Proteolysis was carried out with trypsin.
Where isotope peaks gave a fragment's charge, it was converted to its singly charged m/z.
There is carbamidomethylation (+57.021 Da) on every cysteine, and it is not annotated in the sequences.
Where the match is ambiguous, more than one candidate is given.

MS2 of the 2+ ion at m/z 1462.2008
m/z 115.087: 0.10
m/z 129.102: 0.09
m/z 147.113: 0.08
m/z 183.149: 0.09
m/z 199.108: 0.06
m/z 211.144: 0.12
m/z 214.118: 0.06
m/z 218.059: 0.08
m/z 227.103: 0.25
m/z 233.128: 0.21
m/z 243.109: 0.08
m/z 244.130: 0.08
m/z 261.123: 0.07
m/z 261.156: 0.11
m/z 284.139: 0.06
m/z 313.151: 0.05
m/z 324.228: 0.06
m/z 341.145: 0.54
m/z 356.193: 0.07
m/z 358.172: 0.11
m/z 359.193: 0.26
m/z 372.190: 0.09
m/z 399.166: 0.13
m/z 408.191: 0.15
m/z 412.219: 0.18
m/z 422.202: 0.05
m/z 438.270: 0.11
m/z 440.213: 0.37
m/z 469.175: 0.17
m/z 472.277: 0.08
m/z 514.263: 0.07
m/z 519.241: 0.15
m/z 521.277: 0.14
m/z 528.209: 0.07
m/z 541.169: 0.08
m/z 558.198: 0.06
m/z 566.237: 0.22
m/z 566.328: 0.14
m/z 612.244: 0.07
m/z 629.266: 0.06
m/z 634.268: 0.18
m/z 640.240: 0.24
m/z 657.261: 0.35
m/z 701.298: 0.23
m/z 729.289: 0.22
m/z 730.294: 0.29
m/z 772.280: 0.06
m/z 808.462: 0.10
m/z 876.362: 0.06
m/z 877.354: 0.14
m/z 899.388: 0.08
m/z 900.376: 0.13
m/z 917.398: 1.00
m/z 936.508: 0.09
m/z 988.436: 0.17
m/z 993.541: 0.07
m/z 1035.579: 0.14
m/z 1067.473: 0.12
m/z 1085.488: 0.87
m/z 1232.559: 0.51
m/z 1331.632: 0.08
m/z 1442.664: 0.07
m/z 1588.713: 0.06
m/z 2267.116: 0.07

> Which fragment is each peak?
147.11 = y1 +K, 261.16 = y2 +N, 519.24 = y4 +EE, 634.27 = y5 +D, 917.40 = y7 +PW, 988.44 = y8 +A, 1085.49 = y9 +P, 1232.56 = y10 +F, 1331.63 = y11 +V, 1588.71 = y13 +EQ, 2267.12 = y19, 218.06 = b2 +GC, 558.20 = b5 +PEN, 657.26 = b6 +V, 129.10 = y1-H2O, 244.13 = y2-NH3, 372.19 = y3-H2O, 899.39 = y7-H2O, 900.38 = y7-NH3, 1067.47 = y9-H2O, 1442.66 = y12-NH3, 541.17 = b5-NH3, 640.24 = b6-NH3, 183.15 = int PL-CO, 199.11 = int PE-CO, 211.14 = int PL, 214.12 = int NV, 227.10 = int PE, 243.11 = int NQ, 284.14 = int PW, 324.23 = int PLL, 341.15 = int PEN, 356.19 = int LNQ, 399.17 = int PWD, 438.27 = int PLLN, 440.21 = int PENV, 528.21 = int PWDE, 566.33 = int PLLNQ

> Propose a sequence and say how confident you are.
GCPENVPLLNQLEQVFPAPWDEENK (confidence 99%)

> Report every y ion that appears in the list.
y1, y2, y4, y5, y7, y8, y9, y10, y11, y13 and y19.

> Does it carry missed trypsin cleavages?
Zero.

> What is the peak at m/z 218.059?
The ion b2 accounts for m/z 218.059: the first 2 residues (GC), charge 1+.